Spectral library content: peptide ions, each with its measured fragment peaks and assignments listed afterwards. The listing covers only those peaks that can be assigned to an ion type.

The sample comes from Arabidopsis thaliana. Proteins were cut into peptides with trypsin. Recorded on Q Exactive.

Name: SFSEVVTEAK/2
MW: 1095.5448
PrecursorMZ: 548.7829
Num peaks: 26
120.082 51 immonium F
129.103 14 y1-H2O
130.087 7 y1-NH3
147.113 12 y1
189.087 4 int. SE-CO
199.072 3 int. SE-H2O
201.124 9 y2-NH3
207.114 100 a2
217.082 10 int. SE
218.151 13 y2
229.120 3 int. EV
235.109 21 b2
298.141 3 int. SEV-H2O
302.136 2 int. TEA
304.130 4 b3-H2O
316.151 9 int. SEV
322.145 3 b3
329.183 6 y3-H2O
347.194 5 y3
415.219 3 int. SEVV
433.174 4 b4-H2O
448.242 18 y4
646.382 17 y6
775.426 9 y7
844.443 3 y8-H2O
862.456 41 y8
Probability correct: 99%

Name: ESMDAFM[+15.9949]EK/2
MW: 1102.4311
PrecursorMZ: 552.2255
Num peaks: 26
120.082 32 immonium F
129.103 49 y1-H2O
130.087 22 y1-NH3
147.114 38 y1
189.088 24 a2
199.072 41 b2-H2O
217.083 22 b2
258.146 24 y2-H2O
276.157 26 y2
318.114 10 int. MDA
330.113 42 b3-H2O
334.141 9 int. DAF
359.195 27 y3-CH4SO
423.193 48 y3
445.140 38 b4-H2O
506.263 42 y4-CH4SO
516.179 10 b5-H2O
570.262 71 y4
577.301 51 y5-CH4SO
641.300 72 y5
692.329 79 y6-CH4SO
738.315 14 y6-H2O
756.328 100 y6
823.369 28 y7-CH4SO
887.369 16 y7
910.401 8 y8-CH4SO
Probability correct: 99%

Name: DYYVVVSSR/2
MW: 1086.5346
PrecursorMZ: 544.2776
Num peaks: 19
136.076 98 immonium Y
158.094 4 y1-NH3
171.150 16 int. VV-CO
175.120 29 y1
199.145 4 int. VV
216.115 42 y4-NH3++
235.145 19 int. YV-CO
251.104 100 a2
262.151 4 y2
263.141 13 int. YV
279.099 46 b2
349.186 16 y3
431.223 4 y4-NH3
442.164 17 b3
448.254 39 y4
529.313 4 y5-H2O
547.323 92 y5
646.392 74 y6
809.457 57 y7
Probability correct: 99%

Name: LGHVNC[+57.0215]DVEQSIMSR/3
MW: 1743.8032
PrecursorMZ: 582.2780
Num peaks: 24
143.119 9 a2
171.114 8 b2
173.130 15 int. SI-CO
175.120 36 y1
195.090 9 int. GH
201.124 19 int. SI
229.120 8 int. VE
245.126 16 y2-NH3
262.152 25 y2
308.173 33 b3
352.184 8 y6-H2O++
376.168 16 y3-NH3
393.194 63 y3
398.676 36 b7++
407.242 20 b4
506.279 53 y4
521.283 24 b5
593.312 100 y5
703.367 16 y6-H2O
721.371 82 y6
796.349 90 b7
832.401 29 y7-H2O
850.418 63 y7
895.415 31 b8
Probability correct: 99%

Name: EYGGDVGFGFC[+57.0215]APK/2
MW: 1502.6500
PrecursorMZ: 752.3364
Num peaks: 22
120.082 78 immonium F
129.103 76 y1-H2O
130.087 23 y1-NH3
136.077 94 immonium Y
147.114 36 y1
226.156 14 y2-H2O
230.079 66 int. GGD
244.167 57 y2
265.119 74 a2
275.105 37 b2-H2O
278.115 50 int. YGG
315.205 24 y3
332.124 21 b3-H2O
389.144 12 b4-H2O
393.144 27 int. YGGD
475.235 24 y4
504.175 42 b5-H2O
679.328 49 y6
826.390 20 y7
883.418 100 y8
982.493 30 y9
1211.566 32 y12
Probability correct: 99%

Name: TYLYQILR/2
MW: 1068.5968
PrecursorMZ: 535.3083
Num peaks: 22
136.077 31 immonium Y
158.093 3 y1-NH3
175.120 18 y1
237.125 100 a2
249.162 7 int. YL-CO
265.120 27 b2
271.178 3 y2-NH3
277.156 3 int. YL
288.204 5 y2
292.130 6 int. YQ
360.195 1 b3-H2O
378.201 3 b3
401.288 7 y3
405.215 7 int. LYQ
512.324 3 y4-NH3
518.298 1 int. LYQI
529.349 17 y4
675.384 3 y5-NH3
692.413 48 y5
788.463 2 y6-NH3
805.497 71 y6
968.552 4 y7
Probability correct: 99%